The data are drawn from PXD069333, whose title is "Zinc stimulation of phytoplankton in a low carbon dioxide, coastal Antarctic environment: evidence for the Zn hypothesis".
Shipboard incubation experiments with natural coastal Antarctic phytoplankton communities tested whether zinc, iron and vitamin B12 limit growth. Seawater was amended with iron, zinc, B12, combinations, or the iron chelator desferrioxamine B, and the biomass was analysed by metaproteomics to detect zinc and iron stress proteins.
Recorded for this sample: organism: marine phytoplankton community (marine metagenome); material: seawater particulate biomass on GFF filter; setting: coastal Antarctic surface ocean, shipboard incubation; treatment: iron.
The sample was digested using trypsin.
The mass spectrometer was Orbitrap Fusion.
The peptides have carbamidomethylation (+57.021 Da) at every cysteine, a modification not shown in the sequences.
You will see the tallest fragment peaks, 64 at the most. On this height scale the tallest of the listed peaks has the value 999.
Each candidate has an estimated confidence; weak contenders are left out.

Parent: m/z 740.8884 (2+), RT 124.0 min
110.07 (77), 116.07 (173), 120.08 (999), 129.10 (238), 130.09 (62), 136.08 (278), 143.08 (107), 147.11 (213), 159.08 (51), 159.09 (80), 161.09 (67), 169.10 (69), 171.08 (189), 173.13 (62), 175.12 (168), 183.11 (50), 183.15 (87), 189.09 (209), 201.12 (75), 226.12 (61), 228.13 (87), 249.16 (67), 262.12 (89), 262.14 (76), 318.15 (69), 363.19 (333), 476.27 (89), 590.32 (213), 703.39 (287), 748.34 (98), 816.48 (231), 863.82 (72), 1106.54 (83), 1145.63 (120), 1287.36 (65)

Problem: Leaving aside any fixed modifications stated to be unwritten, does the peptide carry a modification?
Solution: None to report.

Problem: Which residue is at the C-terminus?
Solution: Lysine [K].

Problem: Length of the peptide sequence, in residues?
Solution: Residue count: 13.

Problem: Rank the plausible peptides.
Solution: STFNNTIINITDK
Confidence in the match: 99%

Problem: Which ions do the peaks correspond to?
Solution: 120.08 -> immonium F | 129.10 -> y1-H2O | 130.09 -> y1-NH3 | 147.11 -> y1 | 161.09 -> a2 | 171.08 -> b2-H2O | 189.09 -> b2 | 228.13 -> IN internal | 262.12 -> FN internal | 262.14 -> y2 | 318.15 -> b3-H2O | 363.19 -> y3 | 476.27 -> y4 | 590.32 -> y5 | 703.39 -> y6 | 816.48 -> y7 | 1145.63 -> y10

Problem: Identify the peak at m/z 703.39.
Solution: The annotation at m/z 703.39 is y6, which stands for the last 6 residues (INITDK), charge 1+.